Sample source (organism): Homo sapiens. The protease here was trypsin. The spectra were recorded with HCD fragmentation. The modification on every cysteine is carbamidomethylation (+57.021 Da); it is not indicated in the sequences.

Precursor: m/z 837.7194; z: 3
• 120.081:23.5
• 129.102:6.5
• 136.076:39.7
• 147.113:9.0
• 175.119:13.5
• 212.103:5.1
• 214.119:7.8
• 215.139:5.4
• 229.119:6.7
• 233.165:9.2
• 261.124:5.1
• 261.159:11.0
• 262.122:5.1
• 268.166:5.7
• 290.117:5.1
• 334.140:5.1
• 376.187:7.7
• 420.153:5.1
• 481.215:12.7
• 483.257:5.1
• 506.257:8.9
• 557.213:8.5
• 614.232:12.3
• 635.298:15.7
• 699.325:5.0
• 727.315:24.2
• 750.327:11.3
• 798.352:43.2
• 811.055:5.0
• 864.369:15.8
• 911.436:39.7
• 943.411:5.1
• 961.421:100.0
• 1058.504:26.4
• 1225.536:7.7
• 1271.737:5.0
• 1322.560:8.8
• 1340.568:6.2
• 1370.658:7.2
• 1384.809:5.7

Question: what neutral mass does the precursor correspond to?
Mass (neutral) 2510.136 Da, computed as (m/z − 1.00728) × 3.

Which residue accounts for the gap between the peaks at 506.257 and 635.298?
The observed gap, 129.041, agrees with the residue mass of glutamate (E), 129.043.

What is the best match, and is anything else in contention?
[+43.0058]-DNFHGLAIFLDTYPNDETTER
Assignment confidence: confident

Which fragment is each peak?
961.421 [y8]; 798.352 [b7]; 911.436 [b8]; 136.076 [immonium Y]; 1058.504 [b9]; 727.315 [b6]; 120.081 [immonium F]; 864.369 [y7]; 635.298 [y5]; 175.119 [y1]; 481.215 [y8²⁺]; 614.232 [b5]; 750.327 [y6]; 261.159 [int(IF)]; 233.165 [int(IF-CO)]; 506.257 [y4]; 1322.560 [y11-H2O]; 557.213 [b4]; 1225.536 [y10]; 376.187 [int(FLD)]; 229.119 [int(LD)]; 1340.568 [y11]; 943.411 [y8-H2O]; 420.153 [b3]; 212.103 [int(PN)]; 261.124 [int(YP)]; 699.325 [a6]

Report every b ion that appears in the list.
b3, b4, b5, b6, b7, b8 and b9.

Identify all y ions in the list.
y1, y4, y5, y6, y7, y8, y10 and y11.

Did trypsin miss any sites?
No.

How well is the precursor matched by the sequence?
The calculated m/z is 837.7189, so the error is +0.5 ppm.